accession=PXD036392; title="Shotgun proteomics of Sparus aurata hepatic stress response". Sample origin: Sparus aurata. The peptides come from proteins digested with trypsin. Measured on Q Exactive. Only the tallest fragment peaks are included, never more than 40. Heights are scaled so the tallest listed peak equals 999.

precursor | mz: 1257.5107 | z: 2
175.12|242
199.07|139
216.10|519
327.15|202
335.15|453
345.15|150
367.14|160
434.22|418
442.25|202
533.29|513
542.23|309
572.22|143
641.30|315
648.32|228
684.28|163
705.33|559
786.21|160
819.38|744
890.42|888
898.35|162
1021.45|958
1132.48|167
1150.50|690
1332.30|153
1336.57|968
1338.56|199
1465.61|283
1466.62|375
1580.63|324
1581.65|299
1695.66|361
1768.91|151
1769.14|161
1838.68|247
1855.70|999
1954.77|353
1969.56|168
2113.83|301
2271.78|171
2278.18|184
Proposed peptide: SQWGTVC(+57.02)DDEWEMANGDVVC(+57.02)R (almost certain)
Chemical formula: C103H152N30O38S3 | Calculated monoisotopic mass: 2513.0046 Da | Backbone bonds with an ion: 15 of 20 | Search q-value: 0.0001 | Protein: Soluble scavenger receptor cysteine-rich domain-containing protein SSC5D (LOC115573554, A0A671VY82) | Protein's organism: Sparus aurata
Fragment annotation:
175.12|242 <y1>
199.07|139 <b2-NH3>
216.10|519 <b2>
327.15|202 <internal WGT-H2O>
335.15|453 <y2>
345.15|150 <internal WGT>
367.14|160 <unknown>
434.22|418 <y3>
442.25|202 <unknown>
533.29|513 <y4>
542.23|309 <b5-H2O>
572.22|143 <unknown>
641.30|315 <b6-H2O>
648.32|228 <y5>
684.28|163 <unknown>
705.33|559 <y6>
786.21|160 <unknown>
819.38|744 <y7>
890.42|888 <y8>
898.35|162 <unknown>
1021.45|958 <y9>
1132.48|167 <y10-H2O>
1150.50|690 <y10>
1332.30|153 <unknown>
1336.57|968 <y11>
1338.56|199 <unknown>
1465.61|283 <y12>
1466.62|375 <y12+i>
1580.63|324 <unknown>
1581.65|299 <unknown>
1695.66|361 <unknown>
1768.91|151 <unknown>
1769.14|161 <unknown>
1838.68|247 <y15-NH3>
1855.70|999 <y15>
1954.77|353 <y16>
1969.56|168 <unknown>
2113.83|301 <unknown>
2271.78|171 <unknown>
2278.18|184 <unknown>